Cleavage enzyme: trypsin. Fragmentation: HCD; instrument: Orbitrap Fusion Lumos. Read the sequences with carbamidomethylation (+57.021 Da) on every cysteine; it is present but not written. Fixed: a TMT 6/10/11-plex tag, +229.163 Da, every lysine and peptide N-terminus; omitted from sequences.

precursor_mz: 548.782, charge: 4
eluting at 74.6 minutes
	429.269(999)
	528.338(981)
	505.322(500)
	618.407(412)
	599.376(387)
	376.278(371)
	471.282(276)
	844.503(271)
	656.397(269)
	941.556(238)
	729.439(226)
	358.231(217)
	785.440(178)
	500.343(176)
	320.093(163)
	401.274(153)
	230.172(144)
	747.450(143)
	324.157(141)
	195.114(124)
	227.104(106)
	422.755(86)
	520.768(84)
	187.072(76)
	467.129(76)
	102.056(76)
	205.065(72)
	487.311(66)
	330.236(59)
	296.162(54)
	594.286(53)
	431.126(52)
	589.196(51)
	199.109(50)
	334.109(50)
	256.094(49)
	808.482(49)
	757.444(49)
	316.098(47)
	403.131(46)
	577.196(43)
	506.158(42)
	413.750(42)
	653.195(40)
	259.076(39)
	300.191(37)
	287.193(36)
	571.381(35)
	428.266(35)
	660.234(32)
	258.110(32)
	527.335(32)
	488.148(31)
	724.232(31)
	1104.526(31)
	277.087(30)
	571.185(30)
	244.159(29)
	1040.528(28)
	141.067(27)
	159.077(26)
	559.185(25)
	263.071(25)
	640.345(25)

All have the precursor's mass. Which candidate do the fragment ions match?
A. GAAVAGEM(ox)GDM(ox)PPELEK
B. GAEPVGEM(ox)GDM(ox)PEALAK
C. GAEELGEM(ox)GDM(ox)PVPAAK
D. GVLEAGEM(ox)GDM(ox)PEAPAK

A.

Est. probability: 99%
Fragment matches: y(1) +K at 376.278 | y(2) +E at 505.322 | y(3) +L at 618.407 | y(4) +E at 747.450 | y(5) +P at 844.503 | y(5)^2+ at 422.755 | y(6) +P at 941.556 | y(6)^2+ at 471.282 | b(1) +G at 287.193 | b(2) +A at 358.231 | b(3) +A at 429.269 | b(4) +V at 528.338 | b(5) +A at 599.376 | b(6) +G at 656.397 | b(7) +E at 785.440 | b(10) +M(ox)GD at 1104.526 | y(2)-H2O at 487.311 | y(2)-H2O^2+ at 244.159 | y(4)-H2O at 729.439 | y(5)-H2O^2+ at 413.750 | b(10)-CH4SO at 1040.528 | a(2) at 330.236 | a(3) at 401.274 | a(4) at 500.343 | a(5) at 571.381 | a(7) at 757.444 | internal GE-CO at 159.077 | internal GE at 187.072 | internal PP at 195.114 | internal PE-CO at 199.109 | internal M(ox)G at 205.065 | internal PE at 227.104 | internal AGE at 258.110 | internal EM(ox)-H2O at 259.076 | internal DM(ox) at 263.071 | internal EM(ox) at 277.087 | internal GEM(ox)-H2O at 316.098 | internal M(ox)GD at 320.093 | internal PPE at 324.157 | internal GEM(ox) at 334.109 | internal M(ox)GDM(ox) at 467.129 | E immonium at 102.056 | cleaved tag at 230.172